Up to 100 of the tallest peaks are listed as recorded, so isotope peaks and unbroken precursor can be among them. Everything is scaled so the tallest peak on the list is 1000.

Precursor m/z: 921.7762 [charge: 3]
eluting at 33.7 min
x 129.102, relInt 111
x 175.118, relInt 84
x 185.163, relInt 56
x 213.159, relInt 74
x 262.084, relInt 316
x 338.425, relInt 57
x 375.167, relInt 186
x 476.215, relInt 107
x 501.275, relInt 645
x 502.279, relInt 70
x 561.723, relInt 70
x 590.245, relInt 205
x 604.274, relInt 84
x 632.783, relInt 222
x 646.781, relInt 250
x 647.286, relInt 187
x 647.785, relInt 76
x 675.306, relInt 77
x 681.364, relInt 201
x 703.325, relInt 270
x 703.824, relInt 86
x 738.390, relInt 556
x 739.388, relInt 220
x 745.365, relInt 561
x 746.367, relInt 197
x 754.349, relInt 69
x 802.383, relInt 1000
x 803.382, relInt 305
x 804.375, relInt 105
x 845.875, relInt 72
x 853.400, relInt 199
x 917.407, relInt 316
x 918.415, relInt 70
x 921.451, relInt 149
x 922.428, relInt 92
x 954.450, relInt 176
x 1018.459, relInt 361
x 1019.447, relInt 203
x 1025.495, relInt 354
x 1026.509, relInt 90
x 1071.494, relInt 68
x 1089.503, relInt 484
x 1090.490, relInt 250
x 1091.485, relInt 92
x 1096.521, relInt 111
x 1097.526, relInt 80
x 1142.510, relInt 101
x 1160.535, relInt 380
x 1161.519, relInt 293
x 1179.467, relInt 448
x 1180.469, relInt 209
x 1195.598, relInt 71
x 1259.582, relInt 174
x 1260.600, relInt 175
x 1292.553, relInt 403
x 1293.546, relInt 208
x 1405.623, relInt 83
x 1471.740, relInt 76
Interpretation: NMITGAAQM(+31.99)DGGILVVAATDGPM(+15.99)PQTR
Confidence: 20%
Next best: NM(+31.99)ITGAAQMDGGILVVAATDGPM(+15.99)PQTR 15%
Measured neutral mass: 2762.307 Da
Annotation under the best match:
| m/z | ion |
|---|---|
| 802.38 | y7 |
| 501.28 | y4 |
| 745.37 | y6 |
| 738.39 | y7-CH4SO |
| 1089.50 | y10 |
| 1179.47 | b12 |
| 1292.55 | b13 |
| 1160.54 | y11 |
| 1018.46 | y9 |
| 1025.50 | y10-CH4SO |
| 917.41 | y8 |
| 803.38 | y7 iso1 |
| 739.39 | y7-CH4SO iso1 |
| 1180.47 | b12 iso1 |
| 1293.55 | b13 iso1 |
| 681.36 | y6-CH4SO |
| 746.37 | y6 iso1 |
| 1259.58 | y12 |
| 1142.51 | y11-H2O |
| 175.12 | y1 |
| 1405.62 | b14 |
| 1471.74 | y14 |
| 213.16 | LV internal |
| 1195.60 | y12-CH4SO |
| 502.28 | y4 iso1 |
| 918.42 | y8 iso1 |
| 1071.49 | y10-H2O |
| 185.16 | LV-CO internal |

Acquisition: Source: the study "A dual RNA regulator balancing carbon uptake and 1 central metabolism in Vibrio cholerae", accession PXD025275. Derived from Vibrio cholerae O1 biovar El Tor str. N16961. The sample: material: cell lysate immunoprecipitate; genotype: wild type with empty vector control; treatment: anti-FLAG pull-down; medium: LB; time: mid-log phase. The peptides come from proteins digested with trypsin. Spectra were acquired by HCD fragmentation; the instrument was Q Exactive Plus.